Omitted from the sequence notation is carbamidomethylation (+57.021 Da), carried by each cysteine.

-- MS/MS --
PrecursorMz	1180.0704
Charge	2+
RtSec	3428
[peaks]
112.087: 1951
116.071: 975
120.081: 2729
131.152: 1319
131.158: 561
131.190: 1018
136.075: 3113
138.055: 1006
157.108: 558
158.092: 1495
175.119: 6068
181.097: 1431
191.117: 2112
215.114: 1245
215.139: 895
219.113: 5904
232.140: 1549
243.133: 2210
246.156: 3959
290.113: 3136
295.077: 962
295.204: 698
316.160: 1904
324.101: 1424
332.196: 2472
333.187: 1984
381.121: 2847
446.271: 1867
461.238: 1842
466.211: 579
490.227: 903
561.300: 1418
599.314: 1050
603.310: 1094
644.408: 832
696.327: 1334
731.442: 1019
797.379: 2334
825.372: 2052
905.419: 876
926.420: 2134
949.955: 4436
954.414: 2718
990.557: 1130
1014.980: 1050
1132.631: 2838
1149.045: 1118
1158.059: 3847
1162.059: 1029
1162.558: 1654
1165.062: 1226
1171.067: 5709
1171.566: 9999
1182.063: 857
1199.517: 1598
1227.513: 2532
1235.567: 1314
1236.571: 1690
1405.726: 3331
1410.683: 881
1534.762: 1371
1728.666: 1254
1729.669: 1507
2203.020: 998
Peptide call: AFLEVNEEGSEAAASTSVVITGR, carrying a sodium ion in place of a proton (+21.982 Da) at an undetermined site
Confidence: 90%
Source protein: Antithrombin-III (Serpinc1, P32261); Taxon: Mus musculus; Precursor neutral mass: 2358.126 Da
Explained peaks: 1171.566 -> prec-NH3(2+); 175.119 -> y1; 219.113 -> b2; 1171.067 -> prec-H2O(2+); 949.955 -> y19(2+); 1405.726 -> y15; 1132.631 -> y12; 120.081 -> immonium F; 954.414 -> b8; 1227.513 -> b11; 332.196 -> b3; 797.379 -> a7; 243.133 -> int LE; 926.420 -> a8; 191.117 -> a2; 825.372 -> b7; 333.187 -> y3; 112.087 -> immonium R-NH3; 316.160 -> y3-NH3; 446.271 -> y4; 461.238 -> b4; 1199.517 -> a11; 232.140 -> y2; 158.092 -> y1-NH3; 1534.762 -> y16; 215.114 -> y2-NH3; 990.557 -> y10; 731.442 -> y7; 215.139 -> int IT; 644.408 -> y6; 157.108 -> y1-H2O

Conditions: The biological material was derived from Mus musculus. Protein digestion was performed with trypsin. What were the spectra measured on? Q Exactive.